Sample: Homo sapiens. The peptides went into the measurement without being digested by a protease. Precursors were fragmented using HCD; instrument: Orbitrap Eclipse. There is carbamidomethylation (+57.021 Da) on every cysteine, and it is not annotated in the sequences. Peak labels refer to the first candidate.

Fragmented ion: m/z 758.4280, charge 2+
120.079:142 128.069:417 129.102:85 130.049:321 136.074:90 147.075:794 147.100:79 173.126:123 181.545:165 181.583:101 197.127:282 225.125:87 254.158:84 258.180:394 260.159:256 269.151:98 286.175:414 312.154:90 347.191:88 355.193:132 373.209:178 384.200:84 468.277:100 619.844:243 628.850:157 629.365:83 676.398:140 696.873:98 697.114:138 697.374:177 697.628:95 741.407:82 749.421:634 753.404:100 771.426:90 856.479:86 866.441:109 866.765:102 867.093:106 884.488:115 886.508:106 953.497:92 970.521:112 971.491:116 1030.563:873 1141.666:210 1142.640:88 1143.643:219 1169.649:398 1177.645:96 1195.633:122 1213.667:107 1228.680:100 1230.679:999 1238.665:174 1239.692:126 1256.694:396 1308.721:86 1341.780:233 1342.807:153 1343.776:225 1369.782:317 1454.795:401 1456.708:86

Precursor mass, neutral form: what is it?
The neutral mass is 1514.841 Da, from (m/z − 1.00728) × 2.

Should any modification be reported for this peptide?
No.

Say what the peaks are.
147.075,y1
1143.643,y9
1230.679,y10
1343.776,y11
286.175,b3
373.209,b4
886.508,b8
1141.666,b10
1369.782,b12
130.049,y1-NH3
1213.667,y10-NH3
355.193,b4-H2O
676.398,b12-H2O++
258.180,a3
1341.780,a12
749.421,prec-H2O++

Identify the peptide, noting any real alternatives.
TALSEKQKRVVEQ
Reliability: 98%
Runners-up: none

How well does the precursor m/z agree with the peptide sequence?
The computed m/z is 758.4281; the error is therefore -0.1 ppm.

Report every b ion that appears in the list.
b3, b4, b8, b10 and b12.